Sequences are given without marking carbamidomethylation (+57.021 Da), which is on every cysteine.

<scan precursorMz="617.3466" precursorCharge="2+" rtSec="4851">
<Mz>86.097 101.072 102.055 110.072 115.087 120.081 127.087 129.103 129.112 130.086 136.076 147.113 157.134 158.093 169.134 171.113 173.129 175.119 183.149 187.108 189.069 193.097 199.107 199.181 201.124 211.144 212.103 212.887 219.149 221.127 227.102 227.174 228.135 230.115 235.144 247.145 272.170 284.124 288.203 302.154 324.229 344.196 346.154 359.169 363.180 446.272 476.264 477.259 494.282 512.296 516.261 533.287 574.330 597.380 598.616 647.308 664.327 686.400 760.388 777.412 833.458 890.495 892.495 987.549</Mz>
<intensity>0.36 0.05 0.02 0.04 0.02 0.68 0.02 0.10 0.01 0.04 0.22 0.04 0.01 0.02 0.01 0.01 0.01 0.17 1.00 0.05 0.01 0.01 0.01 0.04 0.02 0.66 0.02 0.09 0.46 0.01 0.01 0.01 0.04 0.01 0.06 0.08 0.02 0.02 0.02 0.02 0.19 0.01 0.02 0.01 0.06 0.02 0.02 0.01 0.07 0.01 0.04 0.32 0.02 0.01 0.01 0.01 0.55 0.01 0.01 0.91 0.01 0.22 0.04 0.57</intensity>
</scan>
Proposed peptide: FVPIIMGLGMR
Reliability: 99%
PTMs: none
Molecular formula: C57H96N14O12S2
Explained intensity: 86%
Cleavages seen: 8 of 10
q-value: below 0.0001
Protein: Diaphanous (DPMN_113377, A0A9D4KIK3)
Protein's organism: Dreissena polymorpha
Neutral mass: 1232.679 Da
Order not fixed by the main ion series: F1-V2, G9-M10
Fragment ions: 86.10 is imm. L/I, 120.08 is imm. F, 129.11 is imm. R, 158.09 is y1-NH3, 171.11 is internal GL, 175.12 is y1, 183.15 is internal PI-CO, 189.07 is internal MG, 199.18 is internal II-CO, 211.14 is internal PI, 219.15 is a2, 227.17 is internal II, 228.14 is internal GLG, 247.15 is b2, 302.15 is internal IMG, 324.23 is internal PII, 344.20 is b3, 346.15 is y3-NH3, 363.18 is y3, 476.26 is y4, 494.28 is y9²⁺, 516.26 is y5-NH3, 533.29 is y5, 664.33 is y6, 760.39 is y7-NH3, 777.41 is y7, 890.50 is y8, 987.55 is y9

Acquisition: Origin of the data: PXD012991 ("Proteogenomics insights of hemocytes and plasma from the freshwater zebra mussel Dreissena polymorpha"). Sample origin: Dreissena polymorpha. Enzymatic digestion was performed using trypsin. Data were collected on Q Exactive.